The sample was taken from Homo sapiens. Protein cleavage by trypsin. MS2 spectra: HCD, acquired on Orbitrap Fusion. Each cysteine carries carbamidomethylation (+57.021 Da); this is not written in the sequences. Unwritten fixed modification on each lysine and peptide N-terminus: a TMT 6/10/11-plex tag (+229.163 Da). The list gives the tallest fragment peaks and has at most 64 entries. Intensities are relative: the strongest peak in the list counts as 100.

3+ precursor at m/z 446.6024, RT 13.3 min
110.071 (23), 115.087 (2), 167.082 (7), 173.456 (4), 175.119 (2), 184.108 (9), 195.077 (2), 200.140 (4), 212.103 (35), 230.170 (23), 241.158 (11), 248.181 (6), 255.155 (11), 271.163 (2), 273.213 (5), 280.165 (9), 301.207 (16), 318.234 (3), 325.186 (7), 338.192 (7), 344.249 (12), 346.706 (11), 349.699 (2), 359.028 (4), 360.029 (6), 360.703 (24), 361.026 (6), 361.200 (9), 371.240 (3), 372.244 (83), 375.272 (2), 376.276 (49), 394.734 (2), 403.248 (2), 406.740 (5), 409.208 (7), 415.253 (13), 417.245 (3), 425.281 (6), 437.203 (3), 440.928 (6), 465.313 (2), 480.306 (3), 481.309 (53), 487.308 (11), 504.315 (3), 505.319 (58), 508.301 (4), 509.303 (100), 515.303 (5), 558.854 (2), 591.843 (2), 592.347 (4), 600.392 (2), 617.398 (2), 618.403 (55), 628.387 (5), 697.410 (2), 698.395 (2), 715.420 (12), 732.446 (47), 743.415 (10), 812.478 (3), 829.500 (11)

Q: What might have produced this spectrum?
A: AAHPNLEK [0.99]

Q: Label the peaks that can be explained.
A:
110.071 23 immonium H
115.087 2 n/a
167.082 7 n/a
173.456 4 n/a
175.119 2 n/a
184.108 9 int(PN-CO)
195.077 2 n/a
200.140 4 n/a
212.103 35 int(PN)
230.170 23 whole tag
241.158 11 n/a
248.181 6 n/a
255.155 11 b3++
271.163 2 n/a
273.213 5 a1+
280.165 9 n/a
301.207 16 b1+
318.234 3 n/a
325.186 7 int(PNL)
338.192 7 n/a
344.249 12 a2+
346.706 11 n/a
349.699 2 n/a
359.028 4 n/a
360.029 6 n/a
360.703 24 b5++
361.026 6 n/a
361.200 9 n/a
371.240 3 n/a
372.244 83 b2+
375.272 2 n/a
376.276 49 y1+
394.734 2 n/a
403.248 2 n/a
406.740 5 y5-NH3++
409.208 7 n/a
415.253 13 y5++
417.245 3 b6++
425.281 6 n/a
437.203 3 n/a
440.928 6 parent-NH3+++
465.313 2 n/a
480.306 3 n/a
481.309 53 a3+
487.308 11 y2-H2O+
504.315 3 n/a
505.319 58 y2+
508.301 4 n/a
509.303 100 b3+
515.303 5 n/a
558.854 2 n/a
591.843 2 n/a
592.347 4 n/a
600.392 2 y3-H2O+
617.398 2 n/a
618.403 55 y3+
628.387 5 n/a
697.410 2 n/a
698.395 2 n/a
715.420 12 y4-NH3+
732.446 47 y4+
743.415 10 n/a
812.478 3 y5-NH3+
829.500 11 y5+

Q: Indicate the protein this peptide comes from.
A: NADH-cytochrome b5 reductase 2 (CYB5R2, Q6BCY4), residues 258 to 265.

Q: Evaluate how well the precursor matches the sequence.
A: Using the theoretical m/z of 446.6029, one obtains an error of -1.1 ppm.

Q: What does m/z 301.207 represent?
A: Ion b1+ is the peak at m/z 301.207: the first residue (A), charge 1+.

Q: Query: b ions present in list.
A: b1, b2, b3, b5 and b6.